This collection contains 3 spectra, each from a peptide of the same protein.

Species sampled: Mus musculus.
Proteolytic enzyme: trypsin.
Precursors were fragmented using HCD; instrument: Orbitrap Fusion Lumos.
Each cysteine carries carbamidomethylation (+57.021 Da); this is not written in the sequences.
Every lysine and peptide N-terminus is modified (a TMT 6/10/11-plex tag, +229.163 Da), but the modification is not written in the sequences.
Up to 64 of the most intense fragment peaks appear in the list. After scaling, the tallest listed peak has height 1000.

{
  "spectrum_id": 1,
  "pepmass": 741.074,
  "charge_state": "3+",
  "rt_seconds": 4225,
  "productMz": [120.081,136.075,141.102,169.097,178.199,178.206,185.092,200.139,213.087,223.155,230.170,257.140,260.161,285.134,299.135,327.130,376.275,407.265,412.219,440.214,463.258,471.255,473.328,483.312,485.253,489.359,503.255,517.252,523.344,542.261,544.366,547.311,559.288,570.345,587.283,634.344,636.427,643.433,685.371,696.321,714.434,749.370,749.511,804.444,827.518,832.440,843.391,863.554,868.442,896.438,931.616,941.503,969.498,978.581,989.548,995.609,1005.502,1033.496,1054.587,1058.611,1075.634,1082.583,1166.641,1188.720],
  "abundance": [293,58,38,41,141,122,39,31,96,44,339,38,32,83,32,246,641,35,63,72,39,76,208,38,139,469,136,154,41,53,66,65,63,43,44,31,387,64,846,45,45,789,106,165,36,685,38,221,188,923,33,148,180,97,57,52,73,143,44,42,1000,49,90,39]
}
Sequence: M[Oxidation]GLSDFHIPDNLFLK
Match probability: 99%
Peak assignments:
- imm. F, 120.081
- internal PD-CO, 185.092
- internal PD, 213.087
- tag ion, 230.170
- internal FH-CO, 257.140
- internal FH, 285.134
- internal PDN, 327.130
- y1, 376.275
- internal IPDN, 440.214
- b3-CH4SO, 483.312
- y2, 489.359
- b7++, 517.252
- b3, 547.311
- b4-CH4SO, 570.345
- internal PDNLF, 587.283
- b4, 634.344
- y3, 636.427
- b5-CH4SO, 685.371
- b5, 749.370
- y4, 749.511
- b6-CH4SO, 832.440
- y5, 863.554
- a6, 868.442
- b6, 896.438
- b7-CH4SO, 969.498
- y6, 978.581
- a7, 1005.502
- b7, 1033.496
- y7-NH3, 1058.611
- y7, 1075.634
- b8-CH4SO, 1082.583
- y8, 1188.720

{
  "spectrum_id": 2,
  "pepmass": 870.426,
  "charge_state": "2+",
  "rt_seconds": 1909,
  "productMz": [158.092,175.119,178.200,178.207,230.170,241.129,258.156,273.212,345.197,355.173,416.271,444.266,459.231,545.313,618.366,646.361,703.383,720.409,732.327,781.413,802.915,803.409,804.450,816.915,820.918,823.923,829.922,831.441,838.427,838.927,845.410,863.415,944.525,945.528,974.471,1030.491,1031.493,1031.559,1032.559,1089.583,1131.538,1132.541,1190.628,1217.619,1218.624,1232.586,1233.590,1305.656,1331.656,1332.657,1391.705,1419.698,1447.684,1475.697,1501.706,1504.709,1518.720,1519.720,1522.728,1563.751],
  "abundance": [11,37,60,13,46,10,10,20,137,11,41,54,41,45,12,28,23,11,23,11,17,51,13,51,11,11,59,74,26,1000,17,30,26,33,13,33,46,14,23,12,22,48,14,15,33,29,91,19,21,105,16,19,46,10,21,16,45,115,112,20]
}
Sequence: DVTTGQLSGESNM[Oxidation]R
Match probability: 99%
Peak assignments:
- y1-NH3, 158.092
- y1, 175.119
- tag ion, 230.170
- y2-CH4SO, 258.156
- b1, 345.197
- a2, 416.271
- b2, 444.266
- y4-CH4SO, 459.231
- b3, 545.313
- a4, 618.366
- b4, 646.361
- b5, 703.383
- y7-CH4SO, 732.327
- b6, 831.441
- parent-CH4SO++, 838.427
- y8-CH4SO, 845.410
- b7, 944.525
- y10-CH4SO, 1030.491
- b8, 1031.559
- y11-CH4SO, 1131.538
- b10, 1217.619
- y12-CH4SO, 1232.586
- y13-CH4SO, 1331.656

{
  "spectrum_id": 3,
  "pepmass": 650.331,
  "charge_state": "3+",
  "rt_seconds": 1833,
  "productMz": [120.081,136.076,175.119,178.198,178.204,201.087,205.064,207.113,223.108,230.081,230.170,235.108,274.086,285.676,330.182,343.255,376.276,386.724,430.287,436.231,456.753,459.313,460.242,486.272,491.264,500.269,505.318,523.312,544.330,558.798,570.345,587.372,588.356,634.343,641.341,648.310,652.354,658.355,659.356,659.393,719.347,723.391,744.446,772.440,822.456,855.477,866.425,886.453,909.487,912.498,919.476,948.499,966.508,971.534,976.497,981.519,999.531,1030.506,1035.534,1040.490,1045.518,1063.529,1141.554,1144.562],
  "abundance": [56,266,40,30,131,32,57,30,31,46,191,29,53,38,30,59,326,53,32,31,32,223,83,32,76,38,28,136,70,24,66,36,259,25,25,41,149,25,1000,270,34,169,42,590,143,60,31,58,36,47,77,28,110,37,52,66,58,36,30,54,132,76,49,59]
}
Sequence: LSNDLM[Oxidation]GSYAEM[Oxidation]K
Match probability: 99%
Peak assignments:
- imm. Y, 136.076
- internal AE, 201.087
- internal M[Oxidation]G, 205.064
- internal YA-CO, 207.113
- tag ion, 230.170
- internal YA, 235.108
- b1, 343.255
- y1, 376.276
- b2, 430.287
- y2-CH4SO, 459.313
- y2, 523.312
- b3, 544.330
- y3-CH4SO, 588.356
- y3-H2O, 634.343
- b4-H2O, 641.341
- y3, 652.354
- b4, 659.356
- y4-CH4SO, 659.393
- y4, 723.391
- a5, 744.446
- b5, 772.440
- y5-CH4SO, 822.456
- b6-CH4SO, 855.477
- y5, 886.453
- y6-CH4SO, 909.487
- b7-CH4SO, 912.498
- b6, 919.476
- a7, 948.499
- y7-CH4SO, 966.508
- b7, 976.497
- b8-CH4SO, 999.531
- y7, 1030.506
- a8, 1035.534
- b8-H2O, 1045.518
- b8, 1063.529

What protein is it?
Apolipoprotein B-100 (Apob, E9Q414).